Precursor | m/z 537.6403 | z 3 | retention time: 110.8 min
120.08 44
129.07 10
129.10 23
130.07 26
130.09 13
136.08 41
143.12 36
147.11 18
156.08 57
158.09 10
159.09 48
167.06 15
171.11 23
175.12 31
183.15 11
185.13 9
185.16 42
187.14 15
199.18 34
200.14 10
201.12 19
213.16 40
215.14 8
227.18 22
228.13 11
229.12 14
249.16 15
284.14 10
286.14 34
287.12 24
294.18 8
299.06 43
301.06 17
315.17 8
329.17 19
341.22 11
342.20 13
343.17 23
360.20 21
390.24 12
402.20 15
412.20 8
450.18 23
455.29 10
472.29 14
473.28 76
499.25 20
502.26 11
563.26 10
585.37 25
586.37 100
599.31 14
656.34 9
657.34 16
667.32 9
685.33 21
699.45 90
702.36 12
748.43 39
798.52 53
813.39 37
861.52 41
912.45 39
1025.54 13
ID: KGESPWQVLLLNAR
ID confidence: confident
Runners-up: none close
Chemical formula: C73H119N21O20
Mass error: +3.1 ppm
Share of listed intensity explained: 41%
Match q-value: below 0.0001
Source protein: Vitamin K-dependent protein C (proca, A0A8P4KGN8)
Protein's organism: Dicentrarchus labrax
Measured neutral mass: 1609.899 Da
Order not fixed by the main ion series: K1-E3, N12-A13
Fragment assignments: y1-NH3+ 158.09; immonium W 159.09; y1+ 175.12; b3+ 315.17; int QVL 341.22; b6++ 343.17; y3+ 360.20; b4+ 402.20; int PWQ 412.20; y4+ 473.28; b5+ 499.25; y5+ 586.37; a6+ 657.34; b6-H2O+ 667.32; b6+ 685.33; y6+ 699.45; y7+ 798.52; b7+ 813.39; b8+ 912.45; b9+ 1025.54

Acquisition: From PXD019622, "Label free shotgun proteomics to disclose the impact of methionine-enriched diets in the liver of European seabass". Derived from Dicentrarchus labrax. Conditions of this sample: material: liver; time: 85 days of feeding. The protein sample was treated with trypsin for digestion. The instrument used was Q Exactive.